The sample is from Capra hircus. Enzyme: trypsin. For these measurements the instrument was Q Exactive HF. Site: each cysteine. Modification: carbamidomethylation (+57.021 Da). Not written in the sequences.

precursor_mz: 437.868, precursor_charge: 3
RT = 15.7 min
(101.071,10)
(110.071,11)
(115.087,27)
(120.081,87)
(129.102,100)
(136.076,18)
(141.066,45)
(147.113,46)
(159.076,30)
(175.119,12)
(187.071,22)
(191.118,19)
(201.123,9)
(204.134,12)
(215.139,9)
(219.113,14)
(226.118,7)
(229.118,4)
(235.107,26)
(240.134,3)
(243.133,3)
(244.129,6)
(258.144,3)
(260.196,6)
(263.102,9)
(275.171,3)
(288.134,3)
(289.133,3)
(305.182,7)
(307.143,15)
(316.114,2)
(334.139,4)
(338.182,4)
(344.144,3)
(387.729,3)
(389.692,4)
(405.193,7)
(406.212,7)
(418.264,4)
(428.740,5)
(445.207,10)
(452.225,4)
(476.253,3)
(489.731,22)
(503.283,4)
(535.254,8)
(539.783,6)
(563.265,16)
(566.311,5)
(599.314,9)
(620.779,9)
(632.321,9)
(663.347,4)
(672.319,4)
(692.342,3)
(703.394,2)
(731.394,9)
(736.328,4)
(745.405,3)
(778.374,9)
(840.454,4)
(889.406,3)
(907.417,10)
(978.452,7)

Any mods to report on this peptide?
Nope.

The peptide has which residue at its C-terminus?
Lysine (K).

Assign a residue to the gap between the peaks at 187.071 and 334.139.
They sit 147.068 apart, and that matches phenylalanine (F) (residue mass 147.068).

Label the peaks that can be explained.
{"147.113": "y1 +K", "307.143": "y2 +C", "406.212": "y3 +V", "535.254": "y4 +E", "663.347": "y5 +K", "778.374": "y6 +D", "389.692": "y6(2+)", "907.417": "y7 +E", "978.452": "y8 +A", "489.731": "y8(2+)", "563.265": "y9(2+) +F", "620.779": "y10(2+) +D", "187.071": "b2 +AD", "334.139": "b3 +F", "129.102": "y1-18", "289.133": "y2-18", "889.406": "y7-18", "445.207": "y7-18(2+)", "159.076": "a2", "191.118": "int(FA-28)", "201.123": "int(EV-28)", "219.113": "int(FA)", "229.118": "int(EV)", "235.107": "int(DF-28)", "240.134": "int(KE-18)", "244.129": "int(DK)", "258.144": "int(KE)", "263.102": "int(DF)", "316.114": "int(AED)", "120.081": "F immonium"}

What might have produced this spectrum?
ADFAEDKEVCK - 99%

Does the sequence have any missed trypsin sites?
1 (after K7).

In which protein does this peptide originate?
Albumin (B3VHM9), residues 306 to 316; the same sequence is also encoded elsewhere (other genes: 1).

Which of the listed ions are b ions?
b2 and b3.